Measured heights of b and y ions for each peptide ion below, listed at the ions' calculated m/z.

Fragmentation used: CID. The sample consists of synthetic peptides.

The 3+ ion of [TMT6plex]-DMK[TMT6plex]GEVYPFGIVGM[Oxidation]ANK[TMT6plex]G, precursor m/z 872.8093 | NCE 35
345.197: 4 (b1)
433.297: 4 (y2)
510.283: 18 (b5^2)
546.308: 9 (y9^2)
547.340: 13 (y3)
559.818: 27 (b6^2)
618.377: 16 (y4)
619.842: 4 (y10^2)
641.349: 71 (b7^2)
668.368: 20 (y11^2)
689.876: 9 (b8^2)
749.900: 16 (y12^2)
763.410: 29 (b9^2)
765.413: 7 (y5)
791.921: 78 (b10^2)
799.434: 7 (y13^2)
822.434: 42 (y6)
833.496: 2 (b3)
848.463: 100 (b11^2)
897.997: 73 (b12^2)
921.503: 22 (y7)
926.508: 24 (b13^2)
1000.025: 9 (b14^2)
1019.560: 2 (b5)
1034.587: 4 (y8)
1035.544: 13 (b15^2)
1091.608: 9 (y9)
1092.565: 9 (b16^2)
1118.628: 13 (b6)
1136.615: 7 (y17^2)
1238.677: 4 (y10)
1281.691: 27 (b7)
1335.729: 16 (y11)
1695.918: 2 (b11)

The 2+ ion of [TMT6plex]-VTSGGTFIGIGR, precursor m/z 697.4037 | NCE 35
232.140: 2 (y2)
329.239: 28 (b1)
345.224: 2 (y3)
402.246: 9 (y4)
430.286: 12 (b2)
515.330: 6 (y5)
517.318: 7 (b3)
574.340: 3 (b4)
631.361: 5 (b5)
662.398: 5 (y6)
732.409: 12 (b6)
763.446: 4 (y7)
820.468: 7 (y8)
877.489: 21 (y9)
879.477: 24 (b7)
964.521: 31 (y10)
992.561: 22 (b8)
1049.583: 25 (b9)
1065.569: 100 (y11)
1162.667: 12 (b10)
1219.688: 9 (b11)

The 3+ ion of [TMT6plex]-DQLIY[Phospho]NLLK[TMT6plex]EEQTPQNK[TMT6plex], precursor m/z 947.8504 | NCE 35
345.197: 15 (b1)
358.219: 2 (y4^2)
376.276: 12 (y1)
472.772: 3 (y6^2)
473.256: 17 (b2)
490.319: 11 (y2)
586.340: 17 (b3)
601.814: 2 (y8^2)
618.377: 3 (y3)
699.424: 18 (b4)
715.430: 100 (y4)
780.443: 43 (y9^2)
816.478: 27 (y5)
820.465: 38 (b9^2)
836.985: 10 (y10^2)
884.986: 34 (b10^2)
893.527: 13 (y11^2)
949.507: 1 (b11^2)
950.549: 1 (y12^2)
1013.537: 48 (b12^2)
1056.496: 23 (b6)
1064.061: 15 (b13^2)
1072.064: 6 (y13^2)
1073.579: 15 (y7)
1112.587: 3 (b14^2)
1128.606: 12 (y14^2)
1169.581: 12 (b7)
1176.616: 8 (b15^2)
1185.148: 19 (y15^2)
1202.621: 23 (y8)
1233.638: 9 (b16^2)
1249.177: 8 (y16^2)
1282.665: 12 (b8)
1559.879: 2 (y9)
1768.965: 1 (b10)

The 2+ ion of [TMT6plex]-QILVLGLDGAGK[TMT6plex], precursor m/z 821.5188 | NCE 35
358.229: 29 (b1)
376.276: 7 (y1)
433.297: 12 (y2)
471.313: 32 (b2)
504.334: 3 (y3)
561.356: 100 (y4)
584.397: 57 (b3)
676.383: 27 (y5)
683.465: 72 (b4)
789.467: 20 (y6)
796.549: 57 (b5)
846.488: 75 (y7)
853.571: 20 (b6)
959.572: 65 (y8)
966.655: 15 (b7)
1058.641: 32 (y9)
1081.682: 62 (b8)
1138.703: 4 (b9)
1171.725: 32 (y10)
1209.740: 9 (b10)
1266.762: 4 (b11)
1284.809: 19 (y11)

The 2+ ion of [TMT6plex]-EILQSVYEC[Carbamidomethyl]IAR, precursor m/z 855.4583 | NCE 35
246.156: 2 (y2)
359.213: 7 (b1)
359.240: 93 (y3)
519.271: 1 (y4)
619.814: 1 (y10^2)
648.313: 2 (y5)
811.377: 68 (y6)
899.540: 59 (b6)
910.445: 31 (y7)
997.477: 97 (y8)
1062.603: 32 (b7)
1125.536: 79 (y9)
1191.646: 55 (b8)
1238.620: 100 (y10)
1351.677: 3 (b9)
1351.704: 86 (y11)
1464.761: 11 (b10)
1535.798: 23 (b11)

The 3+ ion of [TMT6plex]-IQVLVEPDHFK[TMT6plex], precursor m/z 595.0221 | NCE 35
330.705: 51 (y3^2)
343.254: 4 (b1)
376.276: 33 (y1)
388.219: 5 (y4^2)
436.745: 100 (y5^2)
471.313: 4 (b2)
501.266: 6 (y6^2)
523.344: 60 (y2)
550.801: 5 (y7^2)
570.381: 20 (b3)
630.861: 31 (b9^2)
656.877: 2 (y9^2)
660.403: 15 (y3)
683.465: 31 (b4)
704.395: 6 (b10^2)
720.906: 3 (y10^2)
775.430: 5 (y4)
782.534: 27 (b5)
872.483: 27 (y5)
911.576: 76 (b6)
1001.525: 3 (y6)
1100.594: 2 (y7)
1123.656: 12 (b8)

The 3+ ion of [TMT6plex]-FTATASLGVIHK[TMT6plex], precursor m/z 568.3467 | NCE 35
257.171: 42 (y2^2)
313.713: 24 (y3^2)
363.247: 5 (y4^2)
376.276: 59 (y1)
377.239: 10 (b1)
391.758: 14 (y5^2)
448.300: 3 (y6^2)
478.286: 2 (b2)
491.816: 3 (y7^2)
513.335: 100 (y2)
527.335: 1 (y8^2)
549.323: 5 (b3)
613.377: 1 (y10^2)
626.419: 46 (y3)
650.371: 9 (b4)
663.901: 16 (y11^2)
721.408: 11 (b5)
725.487: 6 (y4)
782.509: 16 (y5)
808.440: 19 (b6)
895.593: 1 (y6)
921.524: 6 (b7)
978.546: 34 (b8)
1077.614: 24 (b9)
1190.698: 14 (b10)

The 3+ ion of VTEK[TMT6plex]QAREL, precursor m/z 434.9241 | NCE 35
201.123: 11 (b2)
308.674: 2 (y5^2)
330.166: 3 (b3)
344.216: 17 (b4^2)
408.245: 8 (b5^2)
417.246: 18 (y3)
443.763: 2 (b6^2)
487.303: 38 (y6^2)
488.283: 26 (y4)
521.814: 4 (b7^2)
551.825: 100 (y7^2)
586.335: 7 (b8^2)
602.348: 39 (y8^2)
616.341: 28 (y5)